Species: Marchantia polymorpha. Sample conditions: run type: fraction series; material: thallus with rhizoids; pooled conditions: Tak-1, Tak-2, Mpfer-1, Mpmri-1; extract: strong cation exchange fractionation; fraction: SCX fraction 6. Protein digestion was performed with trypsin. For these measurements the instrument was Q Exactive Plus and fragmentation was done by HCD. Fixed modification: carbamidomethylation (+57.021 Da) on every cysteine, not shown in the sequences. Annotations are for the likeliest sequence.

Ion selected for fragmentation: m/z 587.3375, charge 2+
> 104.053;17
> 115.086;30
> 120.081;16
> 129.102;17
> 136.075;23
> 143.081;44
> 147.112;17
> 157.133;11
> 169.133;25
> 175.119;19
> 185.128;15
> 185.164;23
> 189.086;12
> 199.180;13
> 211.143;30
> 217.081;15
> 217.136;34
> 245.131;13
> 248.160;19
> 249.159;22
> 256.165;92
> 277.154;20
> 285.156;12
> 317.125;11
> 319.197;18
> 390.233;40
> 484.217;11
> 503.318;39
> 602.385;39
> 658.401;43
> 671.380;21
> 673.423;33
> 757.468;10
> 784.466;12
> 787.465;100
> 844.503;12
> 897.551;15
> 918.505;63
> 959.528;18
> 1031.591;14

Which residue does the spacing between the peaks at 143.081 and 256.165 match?
That is a gap of 113.084, so it matches leucine or isoleucine (L/I) (residue mass 113.084).

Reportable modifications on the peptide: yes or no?
None to report.

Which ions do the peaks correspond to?
ion	m/z
y1 +K	147.112
y2 +T	248.160
y3 +A	319.197
y4 +A	390.233
y5 +I	503.318
y6 +V	602.385
y7 +A	673.423
y8 +N	787.465
y9 +M	918.505
y10 +L	1031.591
b2 +AA	143.081
b3 +L	256.165
y1-H2O	129.102
b5-NH3	484.217
a2	115.086
int. AL-CO	157.133
int. AL	185.128
int. LM-CO	217.136
int. LM	245.131
int. NAV	285.156
int. MNA	317.125
imm. M	104.053

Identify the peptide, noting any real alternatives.
AALMNAVIAATK 99%
Likely also present: TDDSVAIIWR [z=2] - y1 175.119, b2 217.081, y5 658.401, y6 757.468, y7 844.503, y8 959.528